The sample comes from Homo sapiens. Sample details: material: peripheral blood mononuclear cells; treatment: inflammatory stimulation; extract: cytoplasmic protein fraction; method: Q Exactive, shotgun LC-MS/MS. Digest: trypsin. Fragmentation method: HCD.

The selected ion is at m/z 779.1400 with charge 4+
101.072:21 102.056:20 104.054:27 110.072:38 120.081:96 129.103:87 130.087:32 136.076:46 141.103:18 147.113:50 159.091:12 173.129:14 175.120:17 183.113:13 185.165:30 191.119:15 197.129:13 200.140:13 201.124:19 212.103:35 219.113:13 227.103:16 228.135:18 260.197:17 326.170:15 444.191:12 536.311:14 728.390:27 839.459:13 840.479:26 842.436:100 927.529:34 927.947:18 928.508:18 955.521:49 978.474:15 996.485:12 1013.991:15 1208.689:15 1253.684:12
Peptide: VREITENLMATGDLDQDGRISFDEFIK picked at isotope +1
Certainty: 90%
Mods: none | Share of listed intensity explained: 66% | Source protein: Plastin-2 (LCP1, P13796) | Observed mass: 3112.531 Da (M+1 peak) | Residues the ladder does not order: V1-E6, G12-F22, E24-F25
Matched peaks:
Imm-Q 101.07
Imm-E 102.06
Imm-M 104.05
Imm-F 120.08
y1-H2O 129.10
y1-NH3 130.09
y1 147.11
int. IS-CO 173.13
int. IS-H2O 183.11
int. NL-CO 200.14
int. IS 201.12
int. NL 228.14
y2 260.20
y5^2 326.17
y4 536.31
b6 728.39
b7 842.44
a8 927.53
y16^2 927.95
b8 955.52
y17^2 978.47
y18^2 1013.99